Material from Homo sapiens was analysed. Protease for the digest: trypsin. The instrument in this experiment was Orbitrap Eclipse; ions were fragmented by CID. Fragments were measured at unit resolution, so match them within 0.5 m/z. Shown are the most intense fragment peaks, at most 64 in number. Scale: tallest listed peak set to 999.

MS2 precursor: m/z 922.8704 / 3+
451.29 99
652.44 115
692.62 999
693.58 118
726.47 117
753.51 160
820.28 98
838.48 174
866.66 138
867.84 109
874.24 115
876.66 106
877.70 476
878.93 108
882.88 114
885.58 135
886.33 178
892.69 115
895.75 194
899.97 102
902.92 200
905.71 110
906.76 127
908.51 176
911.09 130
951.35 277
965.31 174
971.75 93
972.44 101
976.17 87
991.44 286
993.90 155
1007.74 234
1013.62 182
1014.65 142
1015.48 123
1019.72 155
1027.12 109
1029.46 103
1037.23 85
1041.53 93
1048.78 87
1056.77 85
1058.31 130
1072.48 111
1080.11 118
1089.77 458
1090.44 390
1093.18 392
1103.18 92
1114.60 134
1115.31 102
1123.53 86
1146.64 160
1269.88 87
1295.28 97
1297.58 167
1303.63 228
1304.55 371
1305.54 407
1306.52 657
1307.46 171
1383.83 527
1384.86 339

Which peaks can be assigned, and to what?
451.29 → y1
652.44 → y3
692.62 → y10 2+ or b7 2+
753.51 → y4
820.28 → b10 2+
838.48 → b5
866.66 → y5
877.70 → b11 2+
908.51 → y11 2+
951.35 → b12 2+
965.31 → y12 2+
1007.74 → b13 2+
1013.62 → y6
1014.65 → y6 iso1
1058.31 → b14 2+
1072.48 → y14 2+
1383.83 → b7 or y10

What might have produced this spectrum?
(+304.21)-SMTTILK(+304.21)PSADFLTSNK(+304.21) [very strong]

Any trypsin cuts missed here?
Count: 0.

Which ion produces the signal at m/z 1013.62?
The ion y6 accounts for m/z 1013.62: the last 6 residues (FLTSNK), charge 1+.

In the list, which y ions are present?
y1, y3, y4, y5, y6, y11, y12 and y14.